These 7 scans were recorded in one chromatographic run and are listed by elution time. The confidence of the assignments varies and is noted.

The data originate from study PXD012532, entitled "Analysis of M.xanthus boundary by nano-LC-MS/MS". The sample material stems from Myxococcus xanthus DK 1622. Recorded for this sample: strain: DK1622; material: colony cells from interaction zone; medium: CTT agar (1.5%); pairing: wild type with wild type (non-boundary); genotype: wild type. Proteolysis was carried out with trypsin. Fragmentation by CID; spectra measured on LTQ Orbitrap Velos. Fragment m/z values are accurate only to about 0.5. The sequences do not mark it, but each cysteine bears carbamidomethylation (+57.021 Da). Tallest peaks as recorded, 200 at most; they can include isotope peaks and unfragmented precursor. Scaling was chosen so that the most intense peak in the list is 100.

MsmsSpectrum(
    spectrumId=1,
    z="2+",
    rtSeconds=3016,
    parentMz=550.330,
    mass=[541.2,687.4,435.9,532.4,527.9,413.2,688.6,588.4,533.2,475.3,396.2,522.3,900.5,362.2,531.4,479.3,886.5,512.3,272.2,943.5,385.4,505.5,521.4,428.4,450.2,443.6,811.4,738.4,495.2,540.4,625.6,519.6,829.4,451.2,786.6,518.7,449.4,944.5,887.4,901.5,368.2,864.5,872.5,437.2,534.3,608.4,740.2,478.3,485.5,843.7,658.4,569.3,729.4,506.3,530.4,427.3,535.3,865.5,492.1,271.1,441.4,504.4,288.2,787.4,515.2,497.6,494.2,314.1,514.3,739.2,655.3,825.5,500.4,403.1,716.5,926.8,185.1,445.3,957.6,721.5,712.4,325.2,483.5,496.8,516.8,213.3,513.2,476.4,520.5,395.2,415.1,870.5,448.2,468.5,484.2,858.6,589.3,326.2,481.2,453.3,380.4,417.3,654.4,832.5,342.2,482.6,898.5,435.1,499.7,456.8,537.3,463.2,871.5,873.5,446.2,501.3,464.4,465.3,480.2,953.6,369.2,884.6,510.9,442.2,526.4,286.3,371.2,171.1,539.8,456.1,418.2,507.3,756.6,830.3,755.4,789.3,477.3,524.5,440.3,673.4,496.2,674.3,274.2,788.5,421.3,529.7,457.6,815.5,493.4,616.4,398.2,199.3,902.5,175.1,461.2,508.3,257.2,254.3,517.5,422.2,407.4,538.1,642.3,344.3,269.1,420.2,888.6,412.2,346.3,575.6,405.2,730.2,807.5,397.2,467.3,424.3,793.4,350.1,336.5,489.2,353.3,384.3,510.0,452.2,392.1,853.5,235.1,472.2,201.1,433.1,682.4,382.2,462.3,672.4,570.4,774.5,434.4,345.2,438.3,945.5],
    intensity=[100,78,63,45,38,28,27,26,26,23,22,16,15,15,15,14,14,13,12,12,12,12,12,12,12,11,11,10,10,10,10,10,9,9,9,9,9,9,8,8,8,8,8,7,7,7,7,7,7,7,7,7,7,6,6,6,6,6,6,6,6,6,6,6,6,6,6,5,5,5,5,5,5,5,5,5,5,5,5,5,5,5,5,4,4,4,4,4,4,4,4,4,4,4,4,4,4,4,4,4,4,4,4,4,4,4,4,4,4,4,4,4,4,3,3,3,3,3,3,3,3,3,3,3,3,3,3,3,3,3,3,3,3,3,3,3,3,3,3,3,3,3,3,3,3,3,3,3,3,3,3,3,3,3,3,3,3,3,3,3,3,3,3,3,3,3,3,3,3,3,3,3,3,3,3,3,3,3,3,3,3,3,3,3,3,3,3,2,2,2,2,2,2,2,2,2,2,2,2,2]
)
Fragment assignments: [(362.2, "y(3) +NTK"), (475.3, "y(4) +I"), (588.4, "y(5) +I"), (687.4, "y(6) +V"), (786.6, "y(7) +V"), (957.6, "y(9) +NG"), (479.3, "y(9) 2+"), (413.2, "b(5)"), (512.3, "b(6) +V"), (738.4, "b(8) +II"), (953.6, "b(10) +NT"), (395.2, "b(5)-H2O"), (396.2, "b(5)-NH3"), (495.2, "b(6)-NH3"), (541.2, "prec-H2O 2+"), (397.2, "b(5)-NH3 13C"), (476.4, "y(4) 13C"), (496.2, "b(6)-NH3 13C"), (513.2, "b(6) 13C"), (589.3, "y(5) 13C"), (688.6, "y(6) 13C"), (739.2, "b(8) 13C"), (787.4, "y(7) 13C")]
ID: AANGVVIINTK 99%
Order not shown by the fragments: N3-G4, N9-T10

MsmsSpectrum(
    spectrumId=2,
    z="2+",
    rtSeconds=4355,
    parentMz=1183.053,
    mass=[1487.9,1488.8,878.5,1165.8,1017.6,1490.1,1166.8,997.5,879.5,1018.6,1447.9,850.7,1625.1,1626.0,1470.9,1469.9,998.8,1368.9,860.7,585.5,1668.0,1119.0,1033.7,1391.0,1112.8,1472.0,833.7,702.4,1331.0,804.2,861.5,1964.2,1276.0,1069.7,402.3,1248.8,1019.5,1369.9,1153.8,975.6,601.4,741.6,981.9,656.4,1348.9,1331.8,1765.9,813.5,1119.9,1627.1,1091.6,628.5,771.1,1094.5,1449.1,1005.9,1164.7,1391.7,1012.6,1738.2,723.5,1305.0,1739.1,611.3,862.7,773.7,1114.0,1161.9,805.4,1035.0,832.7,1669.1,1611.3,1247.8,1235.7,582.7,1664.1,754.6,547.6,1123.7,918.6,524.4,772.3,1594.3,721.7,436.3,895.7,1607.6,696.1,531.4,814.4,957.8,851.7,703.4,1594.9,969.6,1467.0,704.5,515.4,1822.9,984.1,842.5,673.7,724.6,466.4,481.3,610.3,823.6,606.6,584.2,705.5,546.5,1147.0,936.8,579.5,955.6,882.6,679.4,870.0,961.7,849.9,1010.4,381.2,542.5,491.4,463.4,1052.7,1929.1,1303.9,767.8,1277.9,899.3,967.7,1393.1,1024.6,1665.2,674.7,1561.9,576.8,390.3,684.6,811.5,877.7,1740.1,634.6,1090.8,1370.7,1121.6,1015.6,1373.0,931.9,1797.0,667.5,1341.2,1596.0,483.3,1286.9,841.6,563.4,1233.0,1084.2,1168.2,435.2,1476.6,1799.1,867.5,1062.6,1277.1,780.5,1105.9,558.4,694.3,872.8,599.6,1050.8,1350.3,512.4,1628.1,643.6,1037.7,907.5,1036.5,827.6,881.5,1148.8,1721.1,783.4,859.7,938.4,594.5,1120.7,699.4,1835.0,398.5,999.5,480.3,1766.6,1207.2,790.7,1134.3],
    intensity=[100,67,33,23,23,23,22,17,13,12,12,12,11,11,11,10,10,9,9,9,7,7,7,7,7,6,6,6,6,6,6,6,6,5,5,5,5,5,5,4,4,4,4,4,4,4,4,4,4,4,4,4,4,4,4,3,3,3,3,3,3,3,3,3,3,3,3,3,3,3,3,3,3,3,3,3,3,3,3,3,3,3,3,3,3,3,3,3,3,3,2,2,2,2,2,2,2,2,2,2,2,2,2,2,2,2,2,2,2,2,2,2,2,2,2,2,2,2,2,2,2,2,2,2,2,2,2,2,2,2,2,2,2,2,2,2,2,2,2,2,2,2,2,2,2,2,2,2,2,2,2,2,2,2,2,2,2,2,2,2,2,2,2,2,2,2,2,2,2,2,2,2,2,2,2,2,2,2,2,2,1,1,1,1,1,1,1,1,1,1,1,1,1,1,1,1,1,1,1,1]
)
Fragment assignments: [(402.3, "y(4)"), (531.4, "y(5) +E"), (702.4, "y(7) +GN"), (773.7, "y(8) +A"), (1017.6, "y(10) +PF"), (1391.0, "y(14)"), (1487.9, "y(15) +P"), (1625.1, "y(16) +H"), (1738.2, "y(17) +L"), (741.6, "b(6)"), (878.5, "b(7) +H"), (975.6, "b(8) +P"), (1247.8, "b(11) +SNA"), (1348.9, "b(12) +T"), (1664.1, "b(15) +PFA"), (1964.2, "b(18) +GNE"), (1469.9, "y(15)-H2O"), (1470.9, "y(15)-NH3"), (481.3, "b(4)-H2O"), (723.5, "b(6)-H2O"), (860.7, "b(7)-H2O"), (850.7, "a(7)"), (703.4, "y(7) 13C"), (861.5, "b(7)-H2O 13C"), (879.5, "b(7) 13C"), (1018.6, "y(10) 13C"), (1472.0, "y(15)-NH3 13C"), (1488.8, "y(15) 13C"), (1626.0, "y(16) 13C"), (1665.2, "b(15) 13C"), (1739.1, "y(17) 13C")]
ID: SYTFELHPSNATPFAGNEGAVR 90%
Order not shown by the fragments: S1-E5, S9-A11, P13-F14, G16-N17, G19-R22

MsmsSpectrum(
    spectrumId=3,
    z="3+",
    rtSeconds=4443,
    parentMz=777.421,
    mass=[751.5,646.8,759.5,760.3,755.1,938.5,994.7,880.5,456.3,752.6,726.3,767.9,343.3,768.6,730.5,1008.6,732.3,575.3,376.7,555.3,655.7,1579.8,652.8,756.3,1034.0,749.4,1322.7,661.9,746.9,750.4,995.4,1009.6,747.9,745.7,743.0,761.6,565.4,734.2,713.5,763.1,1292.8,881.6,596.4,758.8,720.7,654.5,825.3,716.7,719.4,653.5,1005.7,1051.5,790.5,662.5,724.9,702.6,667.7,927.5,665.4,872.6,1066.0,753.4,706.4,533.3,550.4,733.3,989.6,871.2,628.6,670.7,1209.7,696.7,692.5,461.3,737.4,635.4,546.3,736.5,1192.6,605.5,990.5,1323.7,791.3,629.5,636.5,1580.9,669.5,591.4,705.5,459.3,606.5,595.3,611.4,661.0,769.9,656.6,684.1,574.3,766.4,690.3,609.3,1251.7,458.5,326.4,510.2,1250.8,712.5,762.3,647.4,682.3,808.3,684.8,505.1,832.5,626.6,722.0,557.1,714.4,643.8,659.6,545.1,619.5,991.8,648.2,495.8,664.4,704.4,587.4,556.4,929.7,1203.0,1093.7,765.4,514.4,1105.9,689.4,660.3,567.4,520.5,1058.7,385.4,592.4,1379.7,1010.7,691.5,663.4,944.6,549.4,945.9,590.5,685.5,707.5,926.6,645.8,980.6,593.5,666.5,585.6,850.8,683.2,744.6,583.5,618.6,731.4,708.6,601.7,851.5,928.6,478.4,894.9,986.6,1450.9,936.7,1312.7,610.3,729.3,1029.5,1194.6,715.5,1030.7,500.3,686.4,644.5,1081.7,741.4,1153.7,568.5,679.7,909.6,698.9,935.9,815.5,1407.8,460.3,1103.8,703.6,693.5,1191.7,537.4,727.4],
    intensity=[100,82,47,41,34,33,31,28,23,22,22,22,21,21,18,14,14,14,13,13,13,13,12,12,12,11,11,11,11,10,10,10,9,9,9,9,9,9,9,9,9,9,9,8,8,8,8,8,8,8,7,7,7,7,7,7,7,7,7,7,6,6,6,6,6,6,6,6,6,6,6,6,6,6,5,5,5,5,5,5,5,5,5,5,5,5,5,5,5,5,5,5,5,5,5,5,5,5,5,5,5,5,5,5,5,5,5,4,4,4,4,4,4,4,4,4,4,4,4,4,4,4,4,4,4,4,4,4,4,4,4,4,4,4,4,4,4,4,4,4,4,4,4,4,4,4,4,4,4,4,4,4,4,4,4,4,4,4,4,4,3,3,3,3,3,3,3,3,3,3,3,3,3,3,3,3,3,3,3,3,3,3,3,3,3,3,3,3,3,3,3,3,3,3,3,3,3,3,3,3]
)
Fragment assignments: [(343.3, "y(3) +PAR"), (456.3, "y(4) +I"), (555.3, "y(5) +V"), (654.5, "y(6) +V"), (751.5, "y(7) +P"), (880.5, "y(8) +E"), (1008.6, "y(9) +Q"), (575.3, "b(5)"), (1051.5, "b(9)"), (1209.7, "b(11) +GT"), (1322.7, "b(12) +L"), (661.9, "b(12) 2+"), (726.3, "b(13) 2+ +Q"), (1579.8, "b(14) +E"), (994.7, "b(18) 2+"), (596.4, "b(11)-H2O 2+"), (652.8, "b(12)-H2O 2+"), (556.4, "y(5) 13C"), (752.6, "y(7) 13C"), (881.6, "y(8) 13C"), (1009.6, "y(9) 13C"), (1323.7, "b(12) 13C"), (1580.9, "b(14) 13C")]
ID: TVAFRPTYDGTLQEPVVIPAR 99%
Order not shown by the fragments: T1-R5, P6-D9, G10-T11, P19-R21

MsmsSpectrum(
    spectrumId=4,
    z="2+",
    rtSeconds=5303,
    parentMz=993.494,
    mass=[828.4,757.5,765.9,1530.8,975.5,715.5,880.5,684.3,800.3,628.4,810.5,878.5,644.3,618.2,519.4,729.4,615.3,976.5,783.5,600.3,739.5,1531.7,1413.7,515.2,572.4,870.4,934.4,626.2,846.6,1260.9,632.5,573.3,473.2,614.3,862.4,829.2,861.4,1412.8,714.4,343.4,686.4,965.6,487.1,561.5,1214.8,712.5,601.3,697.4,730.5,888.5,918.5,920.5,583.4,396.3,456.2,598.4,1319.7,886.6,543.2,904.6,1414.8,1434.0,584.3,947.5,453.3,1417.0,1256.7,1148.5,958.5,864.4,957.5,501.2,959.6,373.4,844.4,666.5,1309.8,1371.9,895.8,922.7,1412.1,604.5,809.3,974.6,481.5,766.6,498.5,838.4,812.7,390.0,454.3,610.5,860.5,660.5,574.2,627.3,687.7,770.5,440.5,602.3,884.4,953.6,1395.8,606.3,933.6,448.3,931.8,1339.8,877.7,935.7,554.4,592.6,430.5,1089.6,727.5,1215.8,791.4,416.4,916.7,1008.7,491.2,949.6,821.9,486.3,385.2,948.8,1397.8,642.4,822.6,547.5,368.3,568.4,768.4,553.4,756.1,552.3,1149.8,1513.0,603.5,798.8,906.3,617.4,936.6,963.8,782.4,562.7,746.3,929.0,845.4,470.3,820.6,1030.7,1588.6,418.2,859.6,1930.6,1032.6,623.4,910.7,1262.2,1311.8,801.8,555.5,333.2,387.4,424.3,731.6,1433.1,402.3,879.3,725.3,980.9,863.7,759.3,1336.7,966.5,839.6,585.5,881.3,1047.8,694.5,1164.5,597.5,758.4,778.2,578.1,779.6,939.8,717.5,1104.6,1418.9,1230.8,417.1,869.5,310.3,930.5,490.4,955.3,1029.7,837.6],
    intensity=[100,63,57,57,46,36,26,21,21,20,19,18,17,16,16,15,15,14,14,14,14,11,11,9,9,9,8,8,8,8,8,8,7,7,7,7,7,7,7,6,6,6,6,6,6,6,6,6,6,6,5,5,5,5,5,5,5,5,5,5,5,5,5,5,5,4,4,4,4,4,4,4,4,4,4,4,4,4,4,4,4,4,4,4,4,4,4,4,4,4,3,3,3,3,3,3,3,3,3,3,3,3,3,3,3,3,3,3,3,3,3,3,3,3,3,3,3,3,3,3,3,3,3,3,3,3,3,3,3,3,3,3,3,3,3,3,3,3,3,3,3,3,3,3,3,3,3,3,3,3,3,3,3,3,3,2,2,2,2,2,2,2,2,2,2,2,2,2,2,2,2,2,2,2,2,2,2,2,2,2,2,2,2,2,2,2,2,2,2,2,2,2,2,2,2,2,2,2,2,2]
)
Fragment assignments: [(615.3, "y(5)"), (934.4, "y(8) +GFD"), (1148.5, "y(10) +TI"), (1530.8, "y(14)"), (765.9, "y(14) 2+"), (456.2, "b(4)"), (553.4, "b(5) +P"), (838.4, "b(8) +PGM"), (1256.7, "b(12)"), (1029.7, "y(9)-H2O"), (515.2, "y(9)-H2O 2+"), (810.5, "a(8)"), (1531.7, "y(14) 13C")]
ID: NVEIPPGMTIGFDPVEDR 80%

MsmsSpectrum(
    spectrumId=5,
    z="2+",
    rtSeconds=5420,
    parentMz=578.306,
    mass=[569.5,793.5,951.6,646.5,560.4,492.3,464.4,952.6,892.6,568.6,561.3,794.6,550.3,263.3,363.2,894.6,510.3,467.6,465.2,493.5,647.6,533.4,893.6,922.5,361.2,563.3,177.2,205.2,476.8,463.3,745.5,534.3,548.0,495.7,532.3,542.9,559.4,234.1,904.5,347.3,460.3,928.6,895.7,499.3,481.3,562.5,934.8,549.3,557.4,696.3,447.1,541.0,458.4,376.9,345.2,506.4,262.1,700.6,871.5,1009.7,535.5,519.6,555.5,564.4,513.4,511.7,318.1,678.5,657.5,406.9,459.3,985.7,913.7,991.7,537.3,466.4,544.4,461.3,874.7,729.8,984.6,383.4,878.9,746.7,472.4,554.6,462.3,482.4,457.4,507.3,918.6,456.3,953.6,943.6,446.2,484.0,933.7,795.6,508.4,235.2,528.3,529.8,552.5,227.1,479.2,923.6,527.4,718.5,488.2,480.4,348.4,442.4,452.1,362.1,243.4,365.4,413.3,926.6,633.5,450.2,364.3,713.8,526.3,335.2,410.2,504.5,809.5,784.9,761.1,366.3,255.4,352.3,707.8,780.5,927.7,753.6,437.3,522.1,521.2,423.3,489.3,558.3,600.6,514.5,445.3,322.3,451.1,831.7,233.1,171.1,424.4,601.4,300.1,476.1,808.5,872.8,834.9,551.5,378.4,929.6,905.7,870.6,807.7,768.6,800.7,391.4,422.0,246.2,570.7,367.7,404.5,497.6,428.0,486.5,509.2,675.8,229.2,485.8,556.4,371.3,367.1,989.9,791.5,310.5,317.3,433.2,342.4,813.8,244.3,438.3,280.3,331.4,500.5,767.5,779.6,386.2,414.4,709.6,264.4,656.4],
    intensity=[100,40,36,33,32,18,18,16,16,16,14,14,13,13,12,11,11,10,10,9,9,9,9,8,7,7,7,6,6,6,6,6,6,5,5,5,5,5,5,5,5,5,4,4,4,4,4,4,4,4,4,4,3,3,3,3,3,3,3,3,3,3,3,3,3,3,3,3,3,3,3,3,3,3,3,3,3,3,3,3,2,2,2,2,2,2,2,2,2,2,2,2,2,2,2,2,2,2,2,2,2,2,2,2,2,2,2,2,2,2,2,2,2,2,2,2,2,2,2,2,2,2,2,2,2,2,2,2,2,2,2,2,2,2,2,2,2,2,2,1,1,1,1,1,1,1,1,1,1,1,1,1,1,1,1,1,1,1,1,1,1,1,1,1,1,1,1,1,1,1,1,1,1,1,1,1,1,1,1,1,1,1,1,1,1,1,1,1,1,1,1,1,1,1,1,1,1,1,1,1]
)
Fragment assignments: [(347.3, "y(3) +LSK"), (460.3, "y(4) +L"), (646.5, "y(6) +AD"), (793.5, "y(7) +F"), (894.6, "y(8) +T"), (951.6, "y(9) +G"), (205.2, "b(2) +GF"), (262.1, "b(3) +G"), (363.2, "b(4) +T"), (510.3, "b(5) +F"), (696.3, "b(7) +AD"), (922.5, "b(9) +LL"), (557.4, "y(5)-H2O"), (933.7, "y(9)-H2O"), (345.2, "b(4)-H2O"), (492.3, "b(5)-H2O"), (563.3, "b(6)-H2O"), (678.5, "b(7)-H2O"), (904.5, "b(9)-H2O"), (177.2, "a(2)"), (569.5, "prec-H2O 2+"), (364.3, "b(4) 13C"), (558.3, "y(5)-H2O 13C"), (564.4, "b(6)-H2O 13C"), (647.6, "y(6) 13C"), (794.6, "y(7) 13C"), (895.7, "y(8) 13C"), (905.7, "b(9)-H2O 13C"), (923.6, "b(9) 13C"), (952.6, "y(9) 13C")]
ID: GFGTFADLLSK 99%
Order not shown by the fragments: G1-F2, A6-D7, S10-K11

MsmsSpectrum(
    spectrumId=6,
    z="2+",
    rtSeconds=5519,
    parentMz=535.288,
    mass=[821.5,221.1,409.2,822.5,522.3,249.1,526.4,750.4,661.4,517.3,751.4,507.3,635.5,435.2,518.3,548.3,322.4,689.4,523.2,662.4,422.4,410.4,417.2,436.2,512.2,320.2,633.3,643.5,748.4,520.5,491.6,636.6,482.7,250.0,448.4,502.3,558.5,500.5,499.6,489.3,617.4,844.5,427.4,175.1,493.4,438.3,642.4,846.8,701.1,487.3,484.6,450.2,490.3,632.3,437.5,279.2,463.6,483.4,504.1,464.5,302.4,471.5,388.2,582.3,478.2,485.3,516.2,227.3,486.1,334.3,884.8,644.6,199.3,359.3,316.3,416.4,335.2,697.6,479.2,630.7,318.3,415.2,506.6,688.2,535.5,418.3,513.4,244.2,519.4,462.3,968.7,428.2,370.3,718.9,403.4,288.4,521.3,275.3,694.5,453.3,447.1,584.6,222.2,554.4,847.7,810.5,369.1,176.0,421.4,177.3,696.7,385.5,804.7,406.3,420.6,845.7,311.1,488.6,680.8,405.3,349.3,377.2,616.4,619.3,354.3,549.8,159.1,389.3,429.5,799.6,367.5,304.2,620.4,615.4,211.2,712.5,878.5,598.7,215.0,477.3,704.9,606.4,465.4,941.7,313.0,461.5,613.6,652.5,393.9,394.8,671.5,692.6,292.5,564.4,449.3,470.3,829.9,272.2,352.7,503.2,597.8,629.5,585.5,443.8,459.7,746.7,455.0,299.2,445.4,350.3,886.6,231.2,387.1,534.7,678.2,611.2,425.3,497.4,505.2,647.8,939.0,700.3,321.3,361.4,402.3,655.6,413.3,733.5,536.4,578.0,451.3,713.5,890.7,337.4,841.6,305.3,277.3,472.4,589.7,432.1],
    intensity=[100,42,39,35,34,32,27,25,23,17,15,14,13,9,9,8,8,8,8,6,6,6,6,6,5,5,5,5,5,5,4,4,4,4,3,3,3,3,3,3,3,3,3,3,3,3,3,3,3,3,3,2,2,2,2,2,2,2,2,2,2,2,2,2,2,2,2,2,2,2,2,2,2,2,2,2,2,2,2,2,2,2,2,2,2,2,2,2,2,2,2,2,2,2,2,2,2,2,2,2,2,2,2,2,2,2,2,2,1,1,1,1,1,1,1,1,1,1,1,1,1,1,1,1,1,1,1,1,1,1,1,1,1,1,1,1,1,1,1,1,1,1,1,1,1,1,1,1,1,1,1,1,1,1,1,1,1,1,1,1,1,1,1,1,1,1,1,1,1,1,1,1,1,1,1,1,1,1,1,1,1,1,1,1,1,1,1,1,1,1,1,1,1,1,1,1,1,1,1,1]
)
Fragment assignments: [(175.1, "y(1) +R"), (322.4, "y(2) +F"), (409.2, "y(3) +S"), (522.3, "y(4) +L"), (635.5, "y(5) +L"), (750.4, "y(6) +D"), (821.5, "y(7) +A"), (249.1, "b(2) +TF"), (320.2, "b(3) +A"), (435.2, "b(4) +D"), (548.3, "b(5) +L"), (661.4, "b(6) +L"), (748.4, "b(7) +S"), (617.4, "y(5)-H2O"), (417.2, "b(4)-H2O"), (221.1, "a(2)"), (633.3, "a(6)"), (526.4, "prec-H2O 2+"), (410.4, "y(3) 13C"), (418.3, "b(4)-H2O 13C"), (523.2, "y(4) 13C"), (636.6, "y(5) 13C"), (662.4, "b(6) 13C"), (751.4, "y(6) 13C"), (822.5, "y(7) 13C")]
ID: TFADLLSFR 99%
Order not shown by the fragments: T1-F2

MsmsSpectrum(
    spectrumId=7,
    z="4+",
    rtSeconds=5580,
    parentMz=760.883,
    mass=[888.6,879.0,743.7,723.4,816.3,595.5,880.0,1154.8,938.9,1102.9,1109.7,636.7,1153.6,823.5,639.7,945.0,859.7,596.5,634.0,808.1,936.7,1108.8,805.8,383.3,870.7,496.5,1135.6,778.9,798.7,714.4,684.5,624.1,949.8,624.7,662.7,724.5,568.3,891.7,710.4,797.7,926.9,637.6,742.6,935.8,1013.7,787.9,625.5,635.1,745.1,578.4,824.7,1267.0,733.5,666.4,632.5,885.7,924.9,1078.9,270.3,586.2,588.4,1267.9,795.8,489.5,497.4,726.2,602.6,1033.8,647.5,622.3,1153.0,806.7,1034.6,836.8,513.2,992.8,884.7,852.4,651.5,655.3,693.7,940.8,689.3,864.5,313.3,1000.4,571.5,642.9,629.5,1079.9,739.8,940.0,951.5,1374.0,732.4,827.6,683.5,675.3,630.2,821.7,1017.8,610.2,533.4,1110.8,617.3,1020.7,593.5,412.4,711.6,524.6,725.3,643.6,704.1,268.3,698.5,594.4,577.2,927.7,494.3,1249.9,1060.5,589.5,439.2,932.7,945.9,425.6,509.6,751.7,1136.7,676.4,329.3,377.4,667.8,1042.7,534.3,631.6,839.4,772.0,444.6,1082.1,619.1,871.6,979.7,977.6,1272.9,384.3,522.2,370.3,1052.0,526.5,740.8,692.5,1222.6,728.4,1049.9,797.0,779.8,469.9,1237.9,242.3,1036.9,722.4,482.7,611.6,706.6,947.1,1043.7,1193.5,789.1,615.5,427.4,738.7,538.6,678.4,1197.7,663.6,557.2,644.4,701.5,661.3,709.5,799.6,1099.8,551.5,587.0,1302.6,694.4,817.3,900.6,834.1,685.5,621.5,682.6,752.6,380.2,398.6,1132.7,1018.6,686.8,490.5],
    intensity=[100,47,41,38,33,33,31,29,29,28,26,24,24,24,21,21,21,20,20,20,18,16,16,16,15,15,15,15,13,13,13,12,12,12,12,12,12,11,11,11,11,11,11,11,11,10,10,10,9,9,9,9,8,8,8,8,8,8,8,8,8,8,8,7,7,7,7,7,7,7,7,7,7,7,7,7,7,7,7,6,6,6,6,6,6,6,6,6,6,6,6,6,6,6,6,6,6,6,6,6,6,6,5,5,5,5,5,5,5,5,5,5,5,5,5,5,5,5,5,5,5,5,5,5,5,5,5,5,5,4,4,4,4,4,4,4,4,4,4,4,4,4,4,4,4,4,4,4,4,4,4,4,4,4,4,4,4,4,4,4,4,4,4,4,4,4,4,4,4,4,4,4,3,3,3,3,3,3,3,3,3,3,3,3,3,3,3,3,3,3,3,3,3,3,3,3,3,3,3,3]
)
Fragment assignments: [(821.7, "y(6)"), (496.5, "y(8) 2+ +GL"), (1272.9, "y(11) +PLA"), (787.9, "y(14) 2+ +SVD"), (816.3, "y(15) 2+ +G"), (859.7, "y(16) 2+ +S"), (1109.7, "y(21) 2+"), (270.3, "b(3) +GPD"), (526.5, "b(6) +GAQ"), (639.7, "b(7) +L"), (710.4, "b(8) +A"), (823.5, "b(9) +L"), (1153.6, "b(12) +DSQ"), (1267.0, "b(13) +L"), (733.5, "y(5)-NH3"), (1135.6, "b(12)-H2O"), (924.9, "b(20)-H2O 2+ or y(27) 3+"), (824.7, "b(9) 13C"), (1267.9, "b(13) 13C")]
ID: GPDGAQLALDSQLGSGSVDPLAGLAYQHFR 99%
Order not shown by the fragments: G1-D3, G4-Q6, D10-Q12, S17-D19, P20-A22, G23-L24, A25-R30